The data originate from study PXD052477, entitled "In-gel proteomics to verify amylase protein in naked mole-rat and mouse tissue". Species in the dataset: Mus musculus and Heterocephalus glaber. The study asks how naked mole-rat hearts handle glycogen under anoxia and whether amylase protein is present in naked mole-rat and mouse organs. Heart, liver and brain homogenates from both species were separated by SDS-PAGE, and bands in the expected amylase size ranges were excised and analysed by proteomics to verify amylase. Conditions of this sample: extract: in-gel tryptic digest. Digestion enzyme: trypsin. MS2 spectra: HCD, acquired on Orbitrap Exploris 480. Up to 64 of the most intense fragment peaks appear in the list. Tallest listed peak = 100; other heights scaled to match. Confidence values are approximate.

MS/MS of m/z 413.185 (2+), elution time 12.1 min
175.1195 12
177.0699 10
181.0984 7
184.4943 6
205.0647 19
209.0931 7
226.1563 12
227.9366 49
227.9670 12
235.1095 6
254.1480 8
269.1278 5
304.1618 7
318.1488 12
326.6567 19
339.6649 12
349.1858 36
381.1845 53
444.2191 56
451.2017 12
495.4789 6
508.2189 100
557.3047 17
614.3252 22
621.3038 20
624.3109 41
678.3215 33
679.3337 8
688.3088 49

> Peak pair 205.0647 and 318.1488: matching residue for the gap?
It works out to 113.0841, which fits leucine or isoleucine (L/I) (residue mass 113.0841).

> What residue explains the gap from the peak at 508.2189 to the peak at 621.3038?
The residue mass of leucine or isoleucine (L/I) is 113.0841, which matches the gap of 113.0849.

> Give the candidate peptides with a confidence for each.
M(+15.99)GLGM(+15.99)ER (very likely) / M(+15.99)GLSMDR (long shot)
Another sequence also explains some of the peaks.

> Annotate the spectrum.
175.12 is y(1)+, 177.07 is a(2)+, 205.06 is b(2)+, 254.15 is b(3)-CH4SO+, 304.16 is y(2)+, 318.15 is b(3)+, 339.66 is y(6)++, 381.18 is precursor-CH4SO++, 444.22 is y(4)-CH4SO+, 451.20 is y(3)+, 508.22 is y(4)+, 557.30 is y(5)-CH4SO+, 614.33 is y(6)-CH4SO+, 621.30 is y(5)+, 678.32 is y(6)+

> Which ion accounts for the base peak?
The signal at m/z 508.2189 is annotated y(4)+: the last 4 residues (GMER), charge 1+.